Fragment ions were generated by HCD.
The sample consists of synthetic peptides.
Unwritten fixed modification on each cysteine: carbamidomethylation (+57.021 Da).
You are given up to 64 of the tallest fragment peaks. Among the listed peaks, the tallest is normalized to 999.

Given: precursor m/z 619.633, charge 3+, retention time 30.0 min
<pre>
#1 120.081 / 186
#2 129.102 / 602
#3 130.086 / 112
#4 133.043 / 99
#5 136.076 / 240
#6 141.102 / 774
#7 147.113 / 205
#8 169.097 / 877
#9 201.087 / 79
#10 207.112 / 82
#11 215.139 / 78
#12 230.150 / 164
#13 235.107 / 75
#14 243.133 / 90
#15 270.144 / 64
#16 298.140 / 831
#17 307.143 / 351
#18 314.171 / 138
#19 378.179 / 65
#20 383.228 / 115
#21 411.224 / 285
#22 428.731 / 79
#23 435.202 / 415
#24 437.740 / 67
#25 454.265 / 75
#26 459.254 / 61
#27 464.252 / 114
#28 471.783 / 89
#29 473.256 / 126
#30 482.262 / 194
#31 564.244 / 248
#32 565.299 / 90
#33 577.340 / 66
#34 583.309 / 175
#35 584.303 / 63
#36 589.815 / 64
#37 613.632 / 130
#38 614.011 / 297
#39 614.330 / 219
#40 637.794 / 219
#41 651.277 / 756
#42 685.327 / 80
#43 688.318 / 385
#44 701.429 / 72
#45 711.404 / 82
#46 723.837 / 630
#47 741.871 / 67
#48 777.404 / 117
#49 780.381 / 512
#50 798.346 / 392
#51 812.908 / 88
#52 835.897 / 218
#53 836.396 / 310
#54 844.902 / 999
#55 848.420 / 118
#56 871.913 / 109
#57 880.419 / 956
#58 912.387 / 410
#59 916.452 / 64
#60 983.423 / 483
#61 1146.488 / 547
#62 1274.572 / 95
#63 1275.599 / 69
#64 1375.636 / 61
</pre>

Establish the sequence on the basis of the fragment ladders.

Neutral mass 1855.877 Da (precursor m/z 619.633, 3+).

y ladder, read from the C-terminal end, beginning with water plus a proton (19.018):
y1 147.113: +128.095 = K
y2 307.143: +160.030 = C(+57.02)
y3 378.179: +71.036 = A
y4 435.202: +57.023 = G
y5 564.244: +129.042 = E
y6 651.277: +87.033 = S
y7 798.346: +147.069 = F
y8 912.387: +114.041 = N
y9 983.423: +71.036 = A
y10 1146.488: +163.065 = Y
y11 1274.572: +128.084 = K
y12 1375.636: +101.064 = T
Interval from the last y ion to the full peptide (MH+): 481.25 = residues not identified by this step

b ladder (N-terminus first), start = proton (1.007):
b2 169.097: +168.090 = a gap that may be A + P (this step gives no order)
b3 298.140: +129.043 = E
b4 411.224: +113.084 = L/I
b5 482.262: +71.038 = A
b6 583.309: +101.047 = T
b7 711.404: +128.095 = K

Sequence with mass gaps: <168.090>ELATKYANFSEGACK. Leu and Ile weigh the same, so both are written L.

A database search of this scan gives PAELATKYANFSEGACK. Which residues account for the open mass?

PA accounts for the 168.090 gap (calc. 168.090).
Calculated mass 1855.877 Da; observed 1855.877 Da.

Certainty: 99%
Fragment ions: 844.902 [y15^2] | 880.419 [y16^2] | 169.097 [b2] | 298.140 [b3] | 141.102 [a2] | 651.277 [y6] | 723.837 [y13^2] | 129.102 [y1-H2O] | 1146.488 [y10] | 780.381 [y14^2] | 983.423 [y9] | 435.202 [y4] | 912.387 [y8] | 798.346 [y7] | 688.318 [y12^2] | 307.143 [y2] | 836.396 [y15-H2O^2 M+1] | 411.224 [b4] | 564.244 [y5] | 136.076 [immonium Y] | 637.794 [y11^2] | 835.897 [y15-H2O^2] | 147.113 [y1] | 482.262 [b5] | 120.081 [immonium F] | 583.309 [b6] | 230.150 [internal-TK] | 314.171 [internal-AEL] | 613.632 [prec-H2O^3] | 473.256 [b9^2] | 383.228 [a4] | 464.252 [b5-H2O] | 130.086 [y1-NH3] | 871.913 [y16-NH3^2] | 133.043 [immonium C(cam)] | 1274.572 [y11] | 243.133 [internal-EL] | 565.299 [b6-H2O] | 207.112 [internal-YA-CO] | 711.404 [b7] | 201.087 [internal-AE] | 428.731 [b8-H2O^2] | 215.139 [internal-EL-CO] | 454.265 [a5] | 235.107 [internal-YA] | 437.740 [b8^2] | 378.179 [y3] | 270.144 [a3] | 1375.636 [y12]